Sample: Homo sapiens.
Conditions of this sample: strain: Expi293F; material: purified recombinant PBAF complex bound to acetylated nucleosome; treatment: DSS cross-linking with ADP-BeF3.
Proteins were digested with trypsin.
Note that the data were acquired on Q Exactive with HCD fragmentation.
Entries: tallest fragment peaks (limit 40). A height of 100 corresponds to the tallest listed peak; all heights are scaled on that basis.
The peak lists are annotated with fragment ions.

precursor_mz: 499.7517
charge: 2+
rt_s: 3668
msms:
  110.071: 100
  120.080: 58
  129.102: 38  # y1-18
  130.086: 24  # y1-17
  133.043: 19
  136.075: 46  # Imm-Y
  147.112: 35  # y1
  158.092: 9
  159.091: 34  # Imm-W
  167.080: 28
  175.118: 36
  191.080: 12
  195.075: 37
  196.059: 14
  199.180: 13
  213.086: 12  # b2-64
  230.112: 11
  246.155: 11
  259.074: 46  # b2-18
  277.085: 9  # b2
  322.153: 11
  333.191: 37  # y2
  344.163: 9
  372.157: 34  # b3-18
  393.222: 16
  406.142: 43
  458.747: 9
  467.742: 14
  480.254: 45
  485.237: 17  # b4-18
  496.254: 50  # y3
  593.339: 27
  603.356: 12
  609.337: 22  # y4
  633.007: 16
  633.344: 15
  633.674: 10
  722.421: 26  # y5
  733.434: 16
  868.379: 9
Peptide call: EM[Oxidation]LLYWK
Certainty: 0.99
Modifications: oxidation on M2
Calculated monoisotopic mass: 997.4943 Da
Mass error: -5.4 ppm
Backbone bonds with an ion: 5 of 6
Taxon: Homo sapiens